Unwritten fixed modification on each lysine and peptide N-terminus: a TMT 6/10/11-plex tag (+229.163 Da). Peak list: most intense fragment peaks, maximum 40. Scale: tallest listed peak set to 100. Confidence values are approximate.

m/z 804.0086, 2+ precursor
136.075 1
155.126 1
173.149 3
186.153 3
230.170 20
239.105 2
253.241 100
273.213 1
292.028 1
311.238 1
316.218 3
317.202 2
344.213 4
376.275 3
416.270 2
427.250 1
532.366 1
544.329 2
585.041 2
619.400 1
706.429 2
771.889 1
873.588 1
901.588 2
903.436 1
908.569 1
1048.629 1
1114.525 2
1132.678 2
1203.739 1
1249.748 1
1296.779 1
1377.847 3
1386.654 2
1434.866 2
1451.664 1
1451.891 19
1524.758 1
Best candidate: SVQKSSGVK (90%)
Mods: only the fixed ones; Formula: C62[13C]12H130N15[15N]3O20; Theoretical neutral mass: 1606.0022 Da; Cleavages seen: 8 of 8; From protein: Caldesmon (CALD1, Q05682); Position in protein: 656-664; Protein's organism: Homo sapiens
Labelled peaks:
  230.170 intact tag
  376.275 y1
  706.429 y5
  317.202 b1
  901.588 b4
  1132.678 b7
  544.329 b3
  416.270 b2
  873.588 a4
  532.366 y3
  619.400 y4

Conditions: Taxonomy: Homo sapiens. Sample details: material: colon tissue (tumor and matched normal adjacent tissue); clinical group: colorectal cancer patient; extract: MHC class I immunoprecipitation (W6/32); tmt channels: normal adjacent tissue (126) and tumor (127N). Cleavage enzyme: trypsin. Instrument | Orbitrap Exploris 480.